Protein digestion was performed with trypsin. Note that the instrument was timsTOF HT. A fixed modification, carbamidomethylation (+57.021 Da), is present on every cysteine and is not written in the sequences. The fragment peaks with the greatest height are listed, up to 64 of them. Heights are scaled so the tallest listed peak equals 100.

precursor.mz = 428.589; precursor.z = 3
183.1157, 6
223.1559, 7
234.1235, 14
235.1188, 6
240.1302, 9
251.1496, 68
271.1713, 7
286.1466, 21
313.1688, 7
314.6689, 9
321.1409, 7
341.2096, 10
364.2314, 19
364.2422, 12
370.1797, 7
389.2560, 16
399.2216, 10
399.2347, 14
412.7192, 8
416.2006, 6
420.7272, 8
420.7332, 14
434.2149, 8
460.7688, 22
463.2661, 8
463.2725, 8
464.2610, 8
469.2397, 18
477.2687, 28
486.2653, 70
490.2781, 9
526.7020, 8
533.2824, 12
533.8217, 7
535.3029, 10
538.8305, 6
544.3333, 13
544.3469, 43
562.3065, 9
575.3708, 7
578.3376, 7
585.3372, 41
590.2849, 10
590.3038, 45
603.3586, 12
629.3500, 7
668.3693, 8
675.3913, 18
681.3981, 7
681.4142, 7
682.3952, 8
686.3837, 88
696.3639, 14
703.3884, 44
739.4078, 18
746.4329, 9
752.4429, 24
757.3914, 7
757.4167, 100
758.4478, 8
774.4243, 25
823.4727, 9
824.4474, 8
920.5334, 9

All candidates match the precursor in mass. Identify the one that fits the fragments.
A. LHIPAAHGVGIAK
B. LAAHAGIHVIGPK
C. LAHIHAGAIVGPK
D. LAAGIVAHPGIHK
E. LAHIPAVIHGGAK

A fits best.

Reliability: very strong
Fragment ions: 223.1559 -> a2, 251.1496 -> b2, 341.2096 -> y7²⁺, 364.2314 -> b3, 399.2216 -> b8²⁺, 434.2149 -> int PAAHG, 460.7688 -> y10²⁺, 477.2687 -> b10²⁺, 533.2824 -> int PAAHGV, 533.8217 -> b11²⁺, 544.3469 -> y6, 603.3586 -> b6, 681.3981 -> y7, 752.4429 -> y8, 823.4727 -> y9, 920.5334 -> y10